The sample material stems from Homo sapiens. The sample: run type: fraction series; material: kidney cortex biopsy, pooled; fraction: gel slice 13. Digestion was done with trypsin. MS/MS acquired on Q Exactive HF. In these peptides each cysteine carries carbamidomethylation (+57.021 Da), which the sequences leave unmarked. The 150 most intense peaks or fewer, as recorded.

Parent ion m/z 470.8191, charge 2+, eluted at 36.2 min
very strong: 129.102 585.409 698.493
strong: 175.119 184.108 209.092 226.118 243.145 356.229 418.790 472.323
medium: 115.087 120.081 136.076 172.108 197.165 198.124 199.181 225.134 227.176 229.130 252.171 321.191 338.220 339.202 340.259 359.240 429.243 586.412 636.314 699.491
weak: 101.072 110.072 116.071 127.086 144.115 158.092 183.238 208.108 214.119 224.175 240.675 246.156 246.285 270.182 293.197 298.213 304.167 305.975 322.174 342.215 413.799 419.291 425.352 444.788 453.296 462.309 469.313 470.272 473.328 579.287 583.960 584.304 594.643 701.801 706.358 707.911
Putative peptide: NKLILIAR 99%
Chemical formula: C43H81N13O10
Monoisotopic mass: 939.6229 Da
Precursor mass error: +0.8 ppm
Intensity explained: 58%
Protein match: 4-aminobutyrate aminotransferase, mitochondrial (ABAT, P80404)
Location: 451-458
Organism: Homo sapiens
Measured neutral mass: 939.624 Da
Order not fixed by the main ion series: none
Explained peaks: 698.493 is y6, 585.409 is y5, 175.119 is y1, 226.118 is b2-NH3, 243.145 is b2, 356.229 is b3, 699.491 is y6 isotope, 339.202 is b3-NH3, 586.412 is y5 isotope, 338.220 is b3-H2O, 359.240 is y3, 227.176 is internal LI, 340.259 is internal LIL, 229.130 is y2-NH3, 225.134 is b2-H2O, 199.181 is internal LI-CO, 158.092 is y1-NH3, 342.215 is y3-NH3, 462.309 is p-NH3++, 246.156 is y2, 413.799 is y7++, 298.213 is internal LIA